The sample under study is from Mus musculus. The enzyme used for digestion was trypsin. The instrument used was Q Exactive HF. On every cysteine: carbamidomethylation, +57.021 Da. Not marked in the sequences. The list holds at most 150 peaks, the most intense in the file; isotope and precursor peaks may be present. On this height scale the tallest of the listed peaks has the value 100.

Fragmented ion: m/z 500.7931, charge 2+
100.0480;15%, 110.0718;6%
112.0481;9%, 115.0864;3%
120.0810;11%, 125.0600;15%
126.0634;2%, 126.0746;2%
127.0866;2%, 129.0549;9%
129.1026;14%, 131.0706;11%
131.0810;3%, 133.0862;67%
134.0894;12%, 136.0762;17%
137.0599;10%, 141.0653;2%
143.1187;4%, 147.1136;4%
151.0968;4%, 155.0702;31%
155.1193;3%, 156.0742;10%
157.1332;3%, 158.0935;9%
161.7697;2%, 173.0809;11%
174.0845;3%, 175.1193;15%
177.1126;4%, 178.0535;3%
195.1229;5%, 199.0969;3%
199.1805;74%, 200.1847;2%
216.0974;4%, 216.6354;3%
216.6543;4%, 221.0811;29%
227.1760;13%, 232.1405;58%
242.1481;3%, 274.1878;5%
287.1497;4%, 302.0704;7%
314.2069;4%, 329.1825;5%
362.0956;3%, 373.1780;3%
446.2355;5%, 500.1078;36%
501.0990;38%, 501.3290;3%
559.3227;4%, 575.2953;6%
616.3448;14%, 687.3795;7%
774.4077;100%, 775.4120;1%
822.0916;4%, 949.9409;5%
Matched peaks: 774.4077 y8, 199.1805 a2, 232.1405 y2, 175.1193 y1, 616.3448 y6, 227.1760 b2, 158.0935 y1-NH3, 687.3795 y7, 329.1825 internal ISAG, 446.2355 y4, 314.2069 b3, 216.0974 internal SAG, 559.3227 y5, 242.1481 internal AGL, 200.1847 a2 13C, 775.4120 y8 13C
Interpretation: LISAGLVDGR, probability 0.99
Mods: none
Chemical formula: C43H77N13O14
Theoretical neutral mass: 999.5713 Da
Mass error: +0.4 ppm
Bond coverage: 7 of 9
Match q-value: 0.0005
Observed mass: 999.572 Da